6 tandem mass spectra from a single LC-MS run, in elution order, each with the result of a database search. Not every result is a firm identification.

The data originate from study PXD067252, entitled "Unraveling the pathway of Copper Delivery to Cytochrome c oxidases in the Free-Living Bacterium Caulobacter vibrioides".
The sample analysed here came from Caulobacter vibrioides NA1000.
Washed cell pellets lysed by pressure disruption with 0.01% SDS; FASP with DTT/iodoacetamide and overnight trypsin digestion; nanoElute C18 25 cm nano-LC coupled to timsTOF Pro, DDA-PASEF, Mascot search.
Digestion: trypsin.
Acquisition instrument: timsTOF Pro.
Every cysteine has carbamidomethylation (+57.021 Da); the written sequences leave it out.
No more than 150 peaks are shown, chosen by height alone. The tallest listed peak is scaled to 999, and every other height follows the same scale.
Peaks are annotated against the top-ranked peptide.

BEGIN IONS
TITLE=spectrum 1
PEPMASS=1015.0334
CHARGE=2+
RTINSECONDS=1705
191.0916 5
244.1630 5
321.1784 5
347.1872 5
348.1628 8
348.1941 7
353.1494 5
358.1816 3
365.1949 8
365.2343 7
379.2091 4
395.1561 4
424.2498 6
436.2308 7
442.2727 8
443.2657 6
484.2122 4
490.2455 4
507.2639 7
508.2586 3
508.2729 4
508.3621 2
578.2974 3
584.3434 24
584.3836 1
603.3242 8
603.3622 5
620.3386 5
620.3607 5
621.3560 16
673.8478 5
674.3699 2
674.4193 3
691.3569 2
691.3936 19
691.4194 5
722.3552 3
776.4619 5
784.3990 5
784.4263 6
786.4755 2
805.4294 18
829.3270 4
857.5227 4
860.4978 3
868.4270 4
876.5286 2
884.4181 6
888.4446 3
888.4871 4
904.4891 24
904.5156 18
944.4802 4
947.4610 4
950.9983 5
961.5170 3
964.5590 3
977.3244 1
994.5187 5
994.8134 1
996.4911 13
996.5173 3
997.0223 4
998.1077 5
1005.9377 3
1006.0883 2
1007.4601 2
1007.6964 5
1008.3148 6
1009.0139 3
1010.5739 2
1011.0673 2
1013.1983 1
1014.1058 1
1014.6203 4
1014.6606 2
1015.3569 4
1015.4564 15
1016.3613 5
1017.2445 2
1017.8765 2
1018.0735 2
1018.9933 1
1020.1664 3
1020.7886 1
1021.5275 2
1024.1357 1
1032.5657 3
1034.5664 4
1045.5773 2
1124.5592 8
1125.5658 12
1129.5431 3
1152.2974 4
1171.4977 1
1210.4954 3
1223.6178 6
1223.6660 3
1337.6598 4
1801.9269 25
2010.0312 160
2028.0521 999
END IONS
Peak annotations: nothing assigned
Call: unassigned
Several fragments fit a peptide of similar m/z: QVHAALANVGAPDAEAAPTPK [z=2] - 365.1949 (b3), 436.2308 (b4), 507.2639 (b5), 584.3434 (y6), 691.3936 (b7), 805.4294 (b8), 961.5170 (b10), 1032.5657 (b11), 1124.5592 (y12)

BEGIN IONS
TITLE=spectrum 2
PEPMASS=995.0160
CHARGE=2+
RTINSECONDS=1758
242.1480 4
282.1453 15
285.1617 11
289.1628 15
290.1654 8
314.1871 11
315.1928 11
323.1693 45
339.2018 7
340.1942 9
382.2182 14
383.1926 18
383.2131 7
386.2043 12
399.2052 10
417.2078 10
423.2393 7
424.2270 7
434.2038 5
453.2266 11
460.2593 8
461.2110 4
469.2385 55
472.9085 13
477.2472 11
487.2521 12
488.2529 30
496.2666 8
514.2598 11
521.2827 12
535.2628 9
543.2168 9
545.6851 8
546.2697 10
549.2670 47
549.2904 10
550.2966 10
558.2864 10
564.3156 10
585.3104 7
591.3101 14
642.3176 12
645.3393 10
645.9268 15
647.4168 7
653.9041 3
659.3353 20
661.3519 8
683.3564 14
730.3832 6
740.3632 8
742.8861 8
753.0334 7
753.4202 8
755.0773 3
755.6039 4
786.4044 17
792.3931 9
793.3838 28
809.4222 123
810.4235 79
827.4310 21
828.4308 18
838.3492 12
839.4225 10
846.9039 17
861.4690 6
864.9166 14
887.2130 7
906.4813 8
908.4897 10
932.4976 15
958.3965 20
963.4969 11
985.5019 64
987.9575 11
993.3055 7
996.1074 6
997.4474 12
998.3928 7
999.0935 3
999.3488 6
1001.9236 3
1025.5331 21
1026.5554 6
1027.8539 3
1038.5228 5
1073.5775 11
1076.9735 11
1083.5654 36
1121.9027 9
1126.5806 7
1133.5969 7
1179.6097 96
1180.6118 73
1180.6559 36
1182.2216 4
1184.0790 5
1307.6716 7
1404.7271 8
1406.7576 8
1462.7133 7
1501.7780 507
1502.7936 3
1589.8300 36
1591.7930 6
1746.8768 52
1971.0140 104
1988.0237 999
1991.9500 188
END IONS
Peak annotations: nothing assigned
Call: no confident match
Several fragments fit a peptide of similar m/z: QLASSPPQPGPTPALEQGGR [z=2] - 242.1480 (b2), 289.1628 (y3), 487.2521 (b5), 730.3832 (y7), 1025.5331 (y10), 1179.6097 (y12), 1307.6716 (y13), 1404.7271 (y14), 1501.7780 (y15), 1746.8768 (y18)

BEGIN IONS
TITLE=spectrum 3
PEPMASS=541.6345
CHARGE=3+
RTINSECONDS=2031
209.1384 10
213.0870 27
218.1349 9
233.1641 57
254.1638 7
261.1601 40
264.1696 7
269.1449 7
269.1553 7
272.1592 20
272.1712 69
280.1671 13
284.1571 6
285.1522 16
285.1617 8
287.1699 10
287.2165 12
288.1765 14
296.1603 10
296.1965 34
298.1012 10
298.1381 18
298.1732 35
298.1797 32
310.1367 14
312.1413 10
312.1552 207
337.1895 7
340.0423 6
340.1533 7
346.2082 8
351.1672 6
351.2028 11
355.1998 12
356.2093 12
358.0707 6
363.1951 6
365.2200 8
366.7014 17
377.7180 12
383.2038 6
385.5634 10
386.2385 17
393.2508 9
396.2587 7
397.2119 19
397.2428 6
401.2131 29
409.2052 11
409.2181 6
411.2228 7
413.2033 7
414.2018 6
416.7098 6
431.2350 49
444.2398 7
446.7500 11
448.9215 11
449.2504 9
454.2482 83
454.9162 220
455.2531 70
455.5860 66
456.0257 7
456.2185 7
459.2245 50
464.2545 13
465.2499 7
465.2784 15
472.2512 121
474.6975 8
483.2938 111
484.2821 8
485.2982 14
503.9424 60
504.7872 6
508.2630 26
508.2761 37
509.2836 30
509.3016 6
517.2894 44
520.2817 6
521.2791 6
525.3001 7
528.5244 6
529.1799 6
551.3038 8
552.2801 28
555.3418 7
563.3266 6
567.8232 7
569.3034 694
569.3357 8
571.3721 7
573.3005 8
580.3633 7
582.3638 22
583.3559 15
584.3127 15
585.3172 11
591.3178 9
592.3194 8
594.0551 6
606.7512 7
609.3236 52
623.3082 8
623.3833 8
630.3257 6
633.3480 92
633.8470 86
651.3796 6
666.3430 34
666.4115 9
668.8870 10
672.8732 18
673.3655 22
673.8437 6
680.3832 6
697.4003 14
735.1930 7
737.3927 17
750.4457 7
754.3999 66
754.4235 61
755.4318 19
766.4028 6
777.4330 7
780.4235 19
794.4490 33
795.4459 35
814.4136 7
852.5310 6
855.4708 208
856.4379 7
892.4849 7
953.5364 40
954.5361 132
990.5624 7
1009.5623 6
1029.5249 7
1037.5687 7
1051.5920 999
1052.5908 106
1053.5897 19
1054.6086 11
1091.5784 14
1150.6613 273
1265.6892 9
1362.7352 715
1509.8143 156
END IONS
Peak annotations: nothing assigned
Call: unassigned

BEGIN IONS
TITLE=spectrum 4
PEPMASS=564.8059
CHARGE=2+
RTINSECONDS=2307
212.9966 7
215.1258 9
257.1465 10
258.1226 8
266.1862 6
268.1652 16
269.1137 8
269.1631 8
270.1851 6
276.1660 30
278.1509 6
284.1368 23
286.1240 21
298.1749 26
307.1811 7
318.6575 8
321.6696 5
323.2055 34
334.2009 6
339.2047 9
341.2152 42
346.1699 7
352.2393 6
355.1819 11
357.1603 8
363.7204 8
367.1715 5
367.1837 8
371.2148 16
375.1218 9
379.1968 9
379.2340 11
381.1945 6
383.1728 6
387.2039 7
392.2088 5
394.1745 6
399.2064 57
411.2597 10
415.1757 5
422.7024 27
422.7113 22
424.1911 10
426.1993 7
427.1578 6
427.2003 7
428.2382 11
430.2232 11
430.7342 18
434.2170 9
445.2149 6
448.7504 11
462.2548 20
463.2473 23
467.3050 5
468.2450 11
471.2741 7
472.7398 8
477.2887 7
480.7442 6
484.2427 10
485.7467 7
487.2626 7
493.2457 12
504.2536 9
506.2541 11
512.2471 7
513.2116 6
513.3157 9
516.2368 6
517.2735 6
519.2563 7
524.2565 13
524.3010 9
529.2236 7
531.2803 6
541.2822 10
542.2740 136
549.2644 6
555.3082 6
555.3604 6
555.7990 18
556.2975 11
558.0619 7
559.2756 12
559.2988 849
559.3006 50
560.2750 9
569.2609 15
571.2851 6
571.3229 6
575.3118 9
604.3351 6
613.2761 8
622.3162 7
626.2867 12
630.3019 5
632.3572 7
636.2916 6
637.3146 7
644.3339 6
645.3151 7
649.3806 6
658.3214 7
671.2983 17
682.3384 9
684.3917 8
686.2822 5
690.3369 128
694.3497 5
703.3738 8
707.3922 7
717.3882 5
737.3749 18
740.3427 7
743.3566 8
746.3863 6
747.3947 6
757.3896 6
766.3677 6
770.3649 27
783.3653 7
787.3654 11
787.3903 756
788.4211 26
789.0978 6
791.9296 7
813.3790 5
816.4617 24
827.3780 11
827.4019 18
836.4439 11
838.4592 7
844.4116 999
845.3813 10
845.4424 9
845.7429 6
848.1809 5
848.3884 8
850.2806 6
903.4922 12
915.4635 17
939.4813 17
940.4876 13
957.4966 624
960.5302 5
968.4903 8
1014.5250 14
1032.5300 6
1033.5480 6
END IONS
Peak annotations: nothing assigned
Call: unidentified
Several fragments fit a peptide of similar m/z: AVLGPMPWTR [z=2] - 276.1660 (y2), 559.2988 (y4), 690.3369 (y5), 787.3903 (y6), 844.4116 (y7), 957.4966 (y8)

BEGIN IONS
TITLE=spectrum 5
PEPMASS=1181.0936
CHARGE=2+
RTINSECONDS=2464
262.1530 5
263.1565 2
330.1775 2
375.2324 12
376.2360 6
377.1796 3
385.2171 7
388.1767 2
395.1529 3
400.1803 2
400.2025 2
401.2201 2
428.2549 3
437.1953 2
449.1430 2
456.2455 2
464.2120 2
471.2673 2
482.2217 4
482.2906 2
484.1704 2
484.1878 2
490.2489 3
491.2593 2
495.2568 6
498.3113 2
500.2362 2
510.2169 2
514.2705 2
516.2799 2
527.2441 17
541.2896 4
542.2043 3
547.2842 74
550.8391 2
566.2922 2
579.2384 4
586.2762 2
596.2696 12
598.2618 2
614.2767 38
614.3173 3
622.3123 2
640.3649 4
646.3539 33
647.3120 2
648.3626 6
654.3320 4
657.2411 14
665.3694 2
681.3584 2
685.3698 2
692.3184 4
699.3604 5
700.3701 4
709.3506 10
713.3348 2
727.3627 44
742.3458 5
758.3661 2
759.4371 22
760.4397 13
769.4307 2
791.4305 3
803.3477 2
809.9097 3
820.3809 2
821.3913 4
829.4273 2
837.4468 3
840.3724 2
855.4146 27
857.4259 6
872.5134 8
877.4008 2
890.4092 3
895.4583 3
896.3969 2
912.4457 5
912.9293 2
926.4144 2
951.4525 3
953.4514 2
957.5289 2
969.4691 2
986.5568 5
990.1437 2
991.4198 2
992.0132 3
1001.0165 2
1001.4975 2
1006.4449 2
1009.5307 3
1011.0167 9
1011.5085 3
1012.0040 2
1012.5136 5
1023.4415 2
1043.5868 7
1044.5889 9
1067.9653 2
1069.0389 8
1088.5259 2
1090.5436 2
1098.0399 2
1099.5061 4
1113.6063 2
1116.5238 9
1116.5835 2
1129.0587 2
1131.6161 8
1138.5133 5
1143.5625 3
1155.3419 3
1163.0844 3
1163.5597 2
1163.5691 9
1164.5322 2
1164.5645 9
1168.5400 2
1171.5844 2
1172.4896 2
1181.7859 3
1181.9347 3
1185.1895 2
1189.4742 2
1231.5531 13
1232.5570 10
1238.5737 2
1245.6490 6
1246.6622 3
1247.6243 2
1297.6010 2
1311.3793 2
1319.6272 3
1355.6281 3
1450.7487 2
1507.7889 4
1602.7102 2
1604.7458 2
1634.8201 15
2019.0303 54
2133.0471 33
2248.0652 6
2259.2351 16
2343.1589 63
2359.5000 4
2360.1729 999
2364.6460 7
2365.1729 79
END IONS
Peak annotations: nothing assigned
Call: no peptide assigned
Several fragments fit a peptide of similar m/z: LNDPSSIQGGFNSGNLLVGDISR [z=2] - 262.1530 (y2), 375.2324 (y3), 527.2441 (b5), 547.2842 (y5), 614.2767 (b6), 646.3539 (y6), 727.3627 (b7), 759.4371 (y7), 855.4146 (b8), 912.4457 (b9), 969.4691 (b10), 986.5568 (y9), 1043.5868 (y10), 2133.0471 (y21)

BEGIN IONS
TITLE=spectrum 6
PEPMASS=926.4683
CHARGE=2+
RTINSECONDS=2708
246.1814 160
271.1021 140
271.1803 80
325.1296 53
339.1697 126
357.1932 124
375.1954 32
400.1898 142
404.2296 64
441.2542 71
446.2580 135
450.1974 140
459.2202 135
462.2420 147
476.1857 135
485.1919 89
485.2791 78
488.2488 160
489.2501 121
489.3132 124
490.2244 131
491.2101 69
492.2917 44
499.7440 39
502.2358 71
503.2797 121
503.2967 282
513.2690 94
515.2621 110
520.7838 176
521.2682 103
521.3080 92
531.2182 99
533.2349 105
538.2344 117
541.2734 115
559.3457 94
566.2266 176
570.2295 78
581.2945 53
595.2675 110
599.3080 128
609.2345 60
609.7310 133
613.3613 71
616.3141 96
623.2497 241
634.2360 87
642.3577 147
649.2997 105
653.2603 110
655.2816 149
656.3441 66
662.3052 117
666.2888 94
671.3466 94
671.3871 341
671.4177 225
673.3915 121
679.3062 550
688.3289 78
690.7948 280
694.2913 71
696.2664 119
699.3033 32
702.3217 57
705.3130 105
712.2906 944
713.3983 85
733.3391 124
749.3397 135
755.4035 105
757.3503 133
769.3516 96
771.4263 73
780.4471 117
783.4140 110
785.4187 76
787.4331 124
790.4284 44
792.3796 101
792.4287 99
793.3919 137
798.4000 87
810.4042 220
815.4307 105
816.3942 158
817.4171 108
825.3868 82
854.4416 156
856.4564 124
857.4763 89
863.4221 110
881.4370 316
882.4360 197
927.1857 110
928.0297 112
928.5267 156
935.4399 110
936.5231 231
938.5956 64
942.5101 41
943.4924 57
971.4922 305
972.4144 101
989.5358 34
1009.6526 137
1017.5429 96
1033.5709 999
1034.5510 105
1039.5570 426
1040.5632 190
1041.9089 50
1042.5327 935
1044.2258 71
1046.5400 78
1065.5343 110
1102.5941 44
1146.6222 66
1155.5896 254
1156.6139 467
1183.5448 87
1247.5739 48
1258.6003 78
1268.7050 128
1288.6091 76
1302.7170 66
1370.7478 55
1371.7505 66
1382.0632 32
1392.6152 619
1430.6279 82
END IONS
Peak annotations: nothing assigned
Call: none found